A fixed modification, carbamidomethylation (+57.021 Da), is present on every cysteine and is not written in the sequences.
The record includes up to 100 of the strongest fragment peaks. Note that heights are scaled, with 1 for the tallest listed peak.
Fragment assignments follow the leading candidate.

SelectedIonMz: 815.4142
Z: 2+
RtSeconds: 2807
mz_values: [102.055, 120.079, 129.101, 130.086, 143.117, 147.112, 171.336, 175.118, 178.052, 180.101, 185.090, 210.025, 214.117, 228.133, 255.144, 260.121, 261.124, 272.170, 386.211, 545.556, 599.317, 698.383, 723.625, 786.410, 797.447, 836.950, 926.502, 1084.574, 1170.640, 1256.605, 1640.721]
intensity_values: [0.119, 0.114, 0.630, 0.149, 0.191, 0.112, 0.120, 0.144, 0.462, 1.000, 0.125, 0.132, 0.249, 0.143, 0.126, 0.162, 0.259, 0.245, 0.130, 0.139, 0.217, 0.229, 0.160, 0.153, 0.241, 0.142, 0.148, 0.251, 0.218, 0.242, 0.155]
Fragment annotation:
m/z 175.12: y(1)
m/z 272.17: y(2)
m/z 386.21: y(3)
m/z 599.32: y(6)
m/z 698.38: y(7)
m/z 797.45: y(8)
m/z 926.50: y(9)
m/z 1084.57: y(11)
m/z 1256.61: y(13)
m/z 261.12: b(2)
m/z 255.14: y(2)-NH3
m/z 214.12: int(VGG)
m/z 102.06: E immonium
Candidate peptides:
1. LM(ox)LGDGTEVVGGVNPR	0.99
Modifications: oxidation on M2
Formula: C68H116N20O24S
Calculated mass: 1628.8192 Da
Precursor error: -3.3 ppm
Matched intensity: 38%
Bonds covered: 10 of 15
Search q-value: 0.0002
Source protein: Succinate--CoA ligase [ADP-forming] subunit alpha (sucD, Q9KY55)
Precursor neutral mass: 1628.814 Da
Residues whose order the peaks leave open: L1-M2, G4-D5, G6-T7, G11-V13

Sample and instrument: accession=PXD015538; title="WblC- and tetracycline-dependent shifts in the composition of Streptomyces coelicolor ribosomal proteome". Sampled organism(s): Streptomyces coelicolor A3(2). YEME cultures treated with 0.25 µg/ml tetracycline for 2 h; 70S ribosomes purified by sucrose gradient, urea denatured, reduced, alkylated, trypsin digested, C18 cleaned; nanoLC C18 100 min gradient, Q Exactive HCD, label-free quantification in MaxQuant. Sample details: strain: A3(2); material: 70S ribosome fraction; genotype: wild type; treatment: untreated. The protease here was trypsin. Instrument: Q Exactive, HCD.